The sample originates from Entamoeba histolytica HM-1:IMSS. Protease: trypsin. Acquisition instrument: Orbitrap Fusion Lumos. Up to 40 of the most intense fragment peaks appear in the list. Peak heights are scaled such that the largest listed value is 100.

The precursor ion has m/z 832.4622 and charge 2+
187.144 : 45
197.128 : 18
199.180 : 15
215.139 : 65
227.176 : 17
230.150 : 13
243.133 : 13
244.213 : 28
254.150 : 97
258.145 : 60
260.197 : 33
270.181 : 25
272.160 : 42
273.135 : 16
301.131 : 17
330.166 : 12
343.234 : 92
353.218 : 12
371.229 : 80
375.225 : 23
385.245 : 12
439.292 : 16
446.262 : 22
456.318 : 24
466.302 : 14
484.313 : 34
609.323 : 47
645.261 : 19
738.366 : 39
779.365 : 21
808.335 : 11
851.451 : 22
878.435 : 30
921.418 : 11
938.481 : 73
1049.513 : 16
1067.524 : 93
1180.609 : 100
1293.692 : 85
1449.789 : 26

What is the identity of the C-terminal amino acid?
Lysine, K.

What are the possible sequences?
ITGVLLESIEYADLK
ID confidence: almost certain, 99%
Runners-up: none in contention

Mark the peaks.
y10 1180.609 | b3-H2O 254.150 | y9 1067.524 | a4 343.234 | y11 1293.692 | b4 371.229 | y8 938.481 | b2 215.139 | int(TGV) 258.145 | y5 609.323 | a2 187.144 | b3 272.160 | y6 738.366 | b5 484.313 | y2 260.197 | y13 1449.789 | int(GVL) 270.181 | a5 456.318 | y3 375.225 | y7 851.451 | y4 446.262 | b2-H2O 197.128 | int(LL) 227.176 | y9-H2O 1049.513 | int(LL-CO) 199.180 | b5-H2O 466.302 | int(LE) 243.133 | b4-H2O 353.218 | int(LES) 330.166